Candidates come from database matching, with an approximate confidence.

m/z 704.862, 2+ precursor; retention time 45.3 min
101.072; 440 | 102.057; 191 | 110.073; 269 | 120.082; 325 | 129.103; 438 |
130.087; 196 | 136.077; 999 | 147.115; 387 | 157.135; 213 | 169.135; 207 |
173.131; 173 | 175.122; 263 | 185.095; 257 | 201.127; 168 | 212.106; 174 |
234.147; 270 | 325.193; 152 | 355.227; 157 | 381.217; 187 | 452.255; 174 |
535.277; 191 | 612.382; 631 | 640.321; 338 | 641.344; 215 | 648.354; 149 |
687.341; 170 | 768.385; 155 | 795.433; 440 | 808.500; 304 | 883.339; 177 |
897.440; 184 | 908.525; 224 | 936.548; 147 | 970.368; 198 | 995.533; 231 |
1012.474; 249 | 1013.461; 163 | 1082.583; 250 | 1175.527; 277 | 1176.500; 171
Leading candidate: DPNSSIFLTDTAK [high, 99%]
Chemical formula: C61H97N15O23
Monoisotopic mass: 1407.6882 Da
Matched intensity: 31%
Protein's organism: Homo sapiens
Specificity: one end was not made by the enzyme
Order not fixed by the main ion series: D1-N3, T9-A12
Ions assigned: {"795.433": "y7", "129.103": "y1-H2O", "147.115": "y1", "120.082": "Imm-F", "185.095": "a2", "1082.583": "y10", "995.533": "y9", "908.525": "y8", "130.087": "y1-NH3", "535.277": "y5", "201.127": "y2-NH3", "648.354": "y6"}

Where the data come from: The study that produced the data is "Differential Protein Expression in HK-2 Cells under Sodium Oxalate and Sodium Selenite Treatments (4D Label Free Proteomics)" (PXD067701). Species of origin: Homo sapiens. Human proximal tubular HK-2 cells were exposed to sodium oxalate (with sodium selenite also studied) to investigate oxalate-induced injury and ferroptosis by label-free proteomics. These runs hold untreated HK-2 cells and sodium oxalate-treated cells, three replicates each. The sample: strain: HK-2; material: cells. Proteins were digested with trypsin. Spectra were recorded on Q Exactive using HCD fragmentation.